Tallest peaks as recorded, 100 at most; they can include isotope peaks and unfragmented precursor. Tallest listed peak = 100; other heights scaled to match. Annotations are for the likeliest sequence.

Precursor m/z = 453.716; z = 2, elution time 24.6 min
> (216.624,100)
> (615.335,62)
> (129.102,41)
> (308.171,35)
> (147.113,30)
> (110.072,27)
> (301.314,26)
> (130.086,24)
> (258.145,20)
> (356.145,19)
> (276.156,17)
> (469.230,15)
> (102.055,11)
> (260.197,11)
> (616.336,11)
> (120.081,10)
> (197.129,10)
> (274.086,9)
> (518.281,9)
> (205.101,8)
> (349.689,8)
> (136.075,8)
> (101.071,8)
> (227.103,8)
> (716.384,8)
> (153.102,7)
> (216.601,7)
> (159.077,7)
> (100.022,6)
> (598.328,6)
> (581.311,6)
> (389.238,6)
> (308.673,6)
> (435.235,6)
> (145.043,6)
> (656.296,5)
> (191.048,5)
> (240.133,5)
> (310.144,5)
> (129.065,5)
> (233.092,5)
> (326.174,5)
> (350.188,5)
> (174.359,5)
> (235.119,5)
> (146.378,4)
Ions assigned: y(1) (147.11); y(2) (260.20); y(3) (389.24); y(4) (518.28); y(5) (615.34); y(5) 2+ (308.17); y(6) (716.38); b(2) (191.05); y(1)-H2O (129.10); y(1)-NH3 (130.09); y(6)-H2O 2+ (349.69); b(3)-H2O (274.09); PEE internal (356.15); PEEI internal (469.23); imm. E (102.06); y(5) 2+ iso1 (308.67); y(6)-H2O 2+ iso1 (350.19); y(5) iso1 (616.34)
Rank 1: CSTPEEIK
Assignment confidence: 0.99
Elemental formula: C37H63N9O15S
Theoretical neutral mass: 905.4164 Da
Organism: Mus musculus
Neutral mass: 905.417 Da
Order not shown by the fragments: C1-S2

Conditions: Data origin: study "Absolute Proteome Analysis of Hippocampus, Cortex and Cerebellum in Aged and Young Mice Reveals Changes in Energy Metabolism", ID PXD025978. The sample derives from Mus musculus. Recorded for this sample: strain: C57BL/10J; extract: SDS lysate, MED FASP LysC and trypsin digest. The sample was digested using trypsin. The spectra come from Q Exactive HF, and fragmentation was by HCD.